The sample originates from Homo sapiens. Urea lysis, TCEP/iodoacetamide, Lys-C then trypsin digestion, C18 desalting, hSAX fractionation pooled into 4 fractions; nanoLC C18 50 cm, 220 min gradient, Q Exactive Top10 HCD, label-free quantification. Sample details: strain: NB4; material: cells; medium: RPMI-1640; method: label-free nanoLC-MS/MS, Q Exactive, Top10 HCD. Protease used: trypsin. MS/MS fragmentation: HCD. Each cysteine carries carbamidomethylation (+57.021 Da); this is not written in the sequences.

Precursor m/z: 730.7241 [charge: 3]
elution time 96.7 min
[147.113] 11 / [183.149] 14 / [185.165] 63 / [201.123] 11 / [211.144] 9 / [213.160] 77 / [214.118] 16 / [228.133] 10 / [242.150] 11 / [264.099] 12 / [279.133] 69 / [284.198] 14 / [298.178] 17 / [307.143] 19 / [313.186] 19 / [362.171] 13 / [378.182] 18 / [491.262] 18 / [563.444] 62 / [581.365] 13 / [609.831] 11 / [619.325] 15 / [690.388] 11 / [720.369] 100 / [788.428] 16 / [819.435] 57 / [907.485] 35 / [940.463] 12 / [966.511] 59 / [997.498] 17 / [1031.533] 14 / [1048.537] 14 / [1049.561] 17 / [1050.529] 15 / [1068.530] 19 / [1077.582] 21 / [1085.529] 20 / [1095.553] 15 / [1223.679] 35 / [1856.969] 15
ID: IVAPTVSQINAEFVTQLACK as its M+1 isotope
Confidence: 75%
Runners-up: IVAPTVSQIN(+0.98)AEFVTQLACK 10%; IVAPTVSQ(+0.98)INAEFVTQLACK 5%
Source protein: RNA helicase aquarius (AQR, O60306)
Location: 10-29
Protein's organism: Homo sapiens
Precursor neutral mass: 2189.150 Da (M+1 peak)
Fragment annotation under the best match:
[147.113] 11 y1 / [183.149] 14 unknown / [185.165] 63 a2 / [201.123] 11 internal-TV / [211.144] 9 unknown / [213.160] 77 b2 / [214.118] 16 unknown / [228.133] 10 internal-IN / [242.150] 11 internal-QI / [264.099] 12 unknown / [279.133] 69 unknown / [284.198] 14 b3 / [298.178] 17 internal-PTV / [307.143] 19 y2 / [313.186] 19 internal-QLA / [362.171] 13 unknown / [378.182] 18 y3 / [491.262] 18 y4 / [563.444] 62 unknown / [581.365] 13 b6 / [609.831] 11 unknown / [619.325] 15 y5 / [690.388] 11 unknown / [720.369] 100 y6 / [788.428] 16 unknown / [819.435] 57 y7 / [907.485] 35 unknown / [940.463] 12 unknown / [966.511] 59 y8 / [997.498] 17 unknown / [1031.533] 14 unknown / [1048.537] 14 unknown / [1049.561] 17 unknown / [1050.529] 15 unknown / [1068.530] 19 unknown / [1077.582] 21 b11-17 / [1085.529] 20 unknown / [1095.553] 15 y9 / [1223.679] 35 b12 / [1856.969] 15 unknown